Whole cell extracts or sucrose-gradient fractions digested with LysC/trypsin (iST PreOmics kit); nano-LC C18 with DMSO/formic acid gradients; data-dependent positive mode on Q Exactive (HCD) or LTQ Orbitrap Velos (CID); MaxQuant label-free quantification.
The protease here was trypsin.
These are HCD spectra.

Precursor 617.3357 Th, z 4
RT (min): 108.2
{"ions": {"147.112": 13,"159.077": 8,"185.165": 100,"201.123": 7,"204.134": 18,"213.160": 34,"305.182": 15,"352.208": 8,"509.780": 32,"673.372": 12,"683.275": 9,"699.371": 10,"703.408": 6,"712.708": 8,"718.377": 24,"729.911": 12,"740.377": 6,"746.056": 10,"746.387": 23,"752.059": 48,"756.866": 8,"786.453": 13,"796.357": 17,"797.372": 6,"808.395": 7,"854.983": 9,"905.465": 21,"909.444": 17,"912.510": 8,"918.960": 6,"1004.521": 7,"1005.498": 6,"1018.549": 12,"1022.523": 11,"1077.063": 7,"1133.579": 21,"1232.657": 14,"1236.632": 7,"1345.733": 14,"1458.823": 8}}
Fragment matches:
147.11	y1
204.13	y2
305.18	y3
703.41	y6
352.21	y6²⁺
905.47	y8
1018.55	y9
509.78	y9²⁺
1133.58	y10
1232.66	y11
1345.73	y12
673.37	y12²⁺
1458.82	y13
729.91	y13²⁺
786.45	y14²⁺
854.98	y15²⁺
699.37	y19³⁺
1077.06	y20²⁺
718.38	y20³⁺
752.06	y21³⁺
213.16	b2
201.12	y4-NH3²⁺
185.17	a2
159.08	TG internal
ID: LVTGGTDNHLILVDLSDREITGK
Confidence: 0.99
Chemical formula: C106H180N30O37; Calculated monoisotopic mass: 2465.3126 Da; Precursor mass error: +0.5 ppm; Matched intensity: 75%; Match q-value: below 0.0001; Protein's organism: Bdellovibrio bacteriovorus; Measured neutral mass: 2465.314 Da